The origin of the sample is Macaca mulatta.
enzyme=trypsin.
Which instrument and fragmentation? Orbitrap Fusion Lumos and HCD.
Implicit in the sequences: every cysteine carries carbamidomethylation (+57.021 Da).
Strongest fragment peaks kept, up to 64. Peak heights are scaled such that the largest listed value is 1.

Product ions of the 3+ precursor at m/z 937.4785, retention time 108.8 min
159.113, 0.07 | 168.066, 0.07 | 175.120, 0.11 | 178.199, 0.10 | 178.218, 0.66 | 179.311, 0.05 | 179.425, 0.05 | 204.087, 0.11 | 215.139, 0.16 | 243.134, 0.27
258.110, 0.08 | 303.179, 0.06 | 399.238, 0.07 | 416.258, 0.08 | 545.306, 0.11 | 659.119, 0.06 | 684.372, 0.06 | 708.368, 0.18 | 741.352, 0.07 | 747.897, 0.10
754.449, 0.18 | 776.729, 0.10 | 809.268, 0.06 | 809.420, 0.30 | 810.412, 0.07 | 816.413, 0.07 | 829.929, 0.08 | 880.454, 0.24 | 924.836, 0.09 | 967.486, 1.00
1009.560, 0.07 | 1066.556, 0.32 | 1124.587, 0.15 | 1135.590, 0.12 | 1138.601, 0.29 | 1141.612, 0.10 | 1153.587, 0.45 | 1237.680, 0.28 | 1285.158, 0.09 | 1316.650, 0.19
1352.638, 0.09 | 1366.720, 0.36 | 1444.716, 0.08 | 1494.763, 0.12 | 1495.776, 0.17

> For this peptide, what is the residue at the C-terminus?
The residue is arginine (R).

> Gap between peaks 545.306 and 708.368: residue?
A residue mass of 163.063, that of tyrosine (Y), matches the observed gap of 163.062.

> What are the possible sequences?
LELELRPTGEVEQYSVSATYELQR, probability 99%

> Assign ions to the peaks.
y1 = 175.12; a2 = 215.14; b2 = 243.13; EQ internal = 258.11; y2 = 303.18; y3-17 = 399.24; y3 = 416.26; y4 = 545.31; y5 = 708.37; b13^2+ = 747.90; b6 = 754.45; y6 = 809.42; y7 = 880.45; y8 = 967.49; b9 = 1009.56; y9 = 1066.56; y10-18 = 1135.59; b10 = 1138.60; y10 = 1153.59; b11 = 1237.68; y11 = 1316.65; b12 = 1366.72; y12 = 1444.72

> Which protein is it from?
Apolipoprotein B-100 (APOB, F7CEU1), residues 997 to 1020; number of other genes with the same peptide: 1.

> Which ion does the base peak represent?
m/z 967.486 = y8; the last 8 residues (SATYELQR), charge 1+.

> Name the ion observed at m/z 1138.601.
m/z 1138.601 corresponds to b10, i.e. the first 10 residues (LELELRPTGE), charge 1+.

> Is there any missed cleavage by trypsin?
None present.